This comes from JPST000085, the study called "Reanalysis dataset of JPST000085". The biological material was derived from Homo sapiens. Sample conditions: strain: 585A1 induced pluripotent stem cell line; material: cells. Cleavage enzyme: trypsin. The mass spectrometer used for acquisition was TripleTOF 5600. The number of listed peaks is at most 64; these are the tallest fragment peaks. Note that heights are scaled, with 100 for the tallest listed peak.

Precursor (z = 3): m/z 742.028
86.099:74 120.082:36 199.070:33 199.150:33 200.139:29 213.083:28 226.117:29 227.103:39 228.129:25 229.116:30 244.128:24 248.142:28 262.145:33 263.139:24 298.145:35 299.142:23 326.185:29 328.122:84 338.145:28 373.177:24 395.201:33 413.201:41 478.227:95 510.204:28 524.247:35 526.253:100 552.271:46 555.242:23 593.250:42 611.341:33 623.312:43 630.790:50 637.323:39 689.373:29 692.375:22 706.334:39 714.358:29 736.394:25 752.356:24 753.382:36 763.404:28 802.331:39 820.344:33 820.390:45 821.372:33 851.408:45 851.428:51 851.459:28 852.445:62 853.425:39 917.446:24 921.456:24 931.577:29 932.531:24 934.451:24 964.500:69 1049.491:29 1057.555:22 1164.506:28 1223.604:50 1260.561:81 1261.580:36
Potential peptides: {"VPEPEALDLPDDLNLDSEDK": "fairly confident, 90%"}
Formula: C95H150N22O39 | Calculated mass: 2223.0431 Da | Intensity explained: 39% | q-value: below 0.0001 | Protein: Midasin (MDN1, Q9NU22) | Position in protein: 4873-4892 | Organism: Homo sapiens | Precursor neutral mass: 2223.062 Da | Residues whose order the peaks leave open: V1-E5, P10-L13, S17-E18, D19-K20
Peak identities:
86.099 imm. L/I
244.128 y(2)-H2O
262.145 y(2)
298.145 internal-PEA
373.177 y(3)-H2O
478.227 y(4)
526.253 internal-PEALD
552.271 b(5)
593.250 y(5)
623.312 b(6)
630.790 y(11)²⁺
637.323 internal-PEPEAL
706.334 y(6)
736.394 b(7)
820.390 y(7)
851.408 b(8)
964.500 b(9)
1260.561 y(11)